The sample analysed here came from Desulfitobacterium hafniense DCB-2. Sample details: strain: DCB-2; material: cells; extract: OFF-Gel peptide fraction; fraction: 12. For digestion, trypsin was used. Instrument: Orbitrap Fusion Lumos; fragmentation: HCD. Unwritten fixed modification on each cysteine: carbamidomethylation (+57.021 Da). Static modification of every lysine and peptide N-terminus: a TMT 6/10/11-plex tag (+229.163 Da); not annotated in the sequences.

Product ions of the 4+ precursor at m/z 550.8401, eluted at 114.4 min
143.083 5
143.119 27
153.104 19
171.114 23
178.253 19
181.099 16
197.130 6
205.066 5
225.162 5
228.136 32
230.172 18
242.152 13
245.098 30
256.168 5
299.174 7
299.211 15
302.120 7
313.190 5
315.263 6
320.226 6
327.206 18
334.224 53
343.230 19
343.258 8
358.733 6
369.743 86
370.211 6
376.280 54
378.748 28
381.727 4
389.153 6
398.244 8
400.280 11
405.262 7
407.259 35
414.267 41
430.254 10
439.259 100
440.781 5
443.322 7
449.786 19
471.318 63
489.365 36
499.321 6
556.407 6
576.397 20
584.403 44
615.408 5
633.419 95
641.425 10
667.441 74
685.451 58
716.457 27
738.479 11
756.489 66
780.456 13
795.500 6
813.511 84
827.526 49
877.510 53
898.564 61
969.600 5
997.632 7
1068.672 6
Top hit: IGALTAAAVAVGVPM[Oxidation]GSLK - 0.99
PTMs: oxidation on M15
Formula: C93[13C]8H176N22[15N]2O27S
Calculated mass: 2199.3067 Da
Error: +11.2 ppm
Explained intensity: 76%
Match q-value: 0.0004
Protein match: 4Fe-4S ferredoxin iron-sulfur binding domain protein (Dhaf_3360, B8G2M8)
Residues: 16-34
Stretches of unproven order: V11-V13
Fragment ions: 439.259: y6 2+, 633.419: y4, 813.511: y6-CH4SO, 667.441: b5-H2O, 756.489: b6, 471.318: b3, 898.564: b8, 685.451: b5, 376.280: y1, 877.510: y6, 827.526: b7, 584.403: b4, 489.365: y2, 407.259: y6-CH4SO 2+, 228.136: internal AVG, 245.098: internal PM[Oxidation], 716.457: y5-CH4SO, 143.119: internal AV-CO, 171.114: internal AV, 576.397: y3, 327.206: internal VAVG, 230.172: tag ion, 242.152: internal GAL, 780.456: y5, 738.479: b6-H2O, 400.280: b2, 430.254: y6-H2O 2+, 343.258: b1, 997.632: b9, 302.120: internal PM[Oxidation]G, 443.322: a3, 556.407: a4, 197.130: internal VP, 389.153: internal PM[Oxidation]GS, 1068.672: b10, 315.263: a1, 205.066: internal M[Oxidation]G, 256.168: internal VGV, 313.190: internal AAAV, 143.083: internal AA, 615.408: y4-H2O, 969.600: y8-CH4SO, 381.727: y5-H2O 2+